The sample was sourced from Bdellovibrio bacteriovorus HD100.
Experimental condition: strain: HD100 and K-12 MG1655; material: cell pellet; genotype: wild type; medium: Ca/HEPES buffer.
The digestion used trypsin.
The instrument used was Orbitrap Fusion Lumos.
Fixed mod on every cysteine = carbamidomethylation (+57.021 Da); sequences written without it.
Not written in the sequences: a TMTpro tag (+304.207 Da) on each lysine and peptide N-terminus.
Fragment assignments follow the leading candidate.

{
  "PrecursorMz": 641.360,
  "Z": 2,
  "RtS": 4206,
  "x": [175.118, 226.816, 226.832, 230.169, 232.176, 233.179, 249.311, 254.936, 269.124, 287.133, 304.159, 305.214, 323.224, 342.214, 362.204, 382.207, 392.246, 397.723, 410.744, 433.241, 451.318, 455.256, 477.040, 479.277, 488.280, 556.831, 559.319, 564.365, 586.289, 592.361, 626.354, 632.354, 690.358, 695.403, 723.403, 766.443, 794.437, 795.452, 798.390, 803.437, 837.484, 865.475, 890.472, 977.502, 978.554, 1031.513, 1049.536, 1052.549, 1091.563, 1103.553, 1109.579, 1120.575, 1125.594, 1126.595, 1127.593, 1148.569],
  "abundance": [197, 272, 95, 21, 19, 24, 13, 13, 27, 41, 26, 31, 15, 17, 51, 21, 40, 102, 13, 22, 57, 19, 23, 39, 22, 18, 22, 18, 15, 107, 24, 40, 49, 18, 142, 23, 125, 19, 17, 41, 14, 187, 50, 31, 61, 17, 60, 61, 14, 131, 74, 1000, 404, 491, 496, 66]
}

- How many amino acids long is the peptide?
  9 residues long.

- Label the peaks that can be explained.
  175.12 y1, 304.16 y2, 488.28 y4, 559.32 y5, 690.36 y6, 803.44 y7, 890.47 y8, 392.25 b1, 479.28 b2, 592.36 b3, 723.40 b4, 794.44 b5, 865.48 b6, 978.55 b7, 287.13 y2-NH3, 564.37 a3, 695.40 a4, 766.44 a5, 837.48 a6, 632.35 p-H2O++, 305.21 tag ion

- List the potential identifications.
  SSLMAALER 99%

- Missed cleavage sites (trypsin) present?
  None present.